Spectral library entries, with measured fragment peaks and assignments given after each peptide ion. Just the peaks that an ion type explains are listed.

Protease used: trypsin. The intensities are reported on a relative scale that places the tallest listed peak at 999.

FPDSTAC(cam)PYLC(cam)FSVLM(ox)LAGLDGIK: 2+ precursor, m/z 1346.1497
    147.113:275 "y1"
    213.086:413 "internal-PD"
    300.118:492 "internal-PDS"
    317.217:913 "y3"
    360.154:442 "b3"
    421.153:231 "internal-C(cam)PY"
    432.244:432 "y4"
    447.186:239 "b4"
    472.203:294 "internal-PDSTA"
    530.223:357 "b5-H2O"
    534.237:230 "internal-C(cam)PYL"
    548.233:234 "b5"
    591.276:439 "a6"
    601.260:323 "b6-H2O"
    602.349:999 "y6"
    619.270:562 "b6"
    632.233:461 "internal-PDSTAC(cam)"
    673.386:673 "y7"
    751.306:436 "a7"
    761.290:304 "b7-H2O"
    779.300:685 "b7"
    786.469:560 "y8"
    869.507:313 "y9-CH4SO"
    933.505:372 "y9"
    982.592:380 "y10-CH4SO"
    1046.589:385 "y10"
    1152.500:291 "b10"
    1168.689:283 "y12-CH4SO"
    1232.691:352 "y12"
    1314.147:239 "precursor-CH4SO²⁺"
    1379.758:302 "y13"
    1475.789:418 "y14-CH4SO"
    1539.789:517 "y14"
    1848.987:671 "y17-CH4SO"
    1912.990:639 "y17"
Match confidence: confident

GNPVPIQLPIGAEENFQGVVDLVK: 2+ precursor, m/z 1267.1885
    169.133:501 "internal-PV-CO"
    172.072:220 "b2"
    183.149:207 "internal-PI-CO"
    197.128:213 "internal-PV"
    211.144:129 "internal-PI"
    241.129:266 "a3"
    242.150:93 "internal-IQ"
    269.124:920 "b3"
    339.202:999 "internal-PIQ"
    340.198:499 "a4"
    351.165:176 "b4-NH3"
    368.193:407 "b4"
    407.265:82 "internal-PVPI"
    452.286:451 "internal-PIQL"
    474.293:111 "y4"
    573.361:103 "y5"
    648.407:171 "internal-PVPIQL"
    662.423:86 "internal-PIQLPI"
    689.361:85 "b7-NH3"
    729.450:124 "y7"
    802.447:114 "b8-NH3"
    819.471:251 "b8"
    857.953:164 "y16²⁺"
    1004.576:87 "y9"
    1083.596:218 "y20²⁺"
    1118.619:94 "y10"
    1376.702:80 "y12"
    1504.764:200 "y14"
    1714.901:832 "y16"
    1827.989:131 "y17"
    2166.180:125 "y20"
    2167.185:183 "y20+i"
Match confidence: confident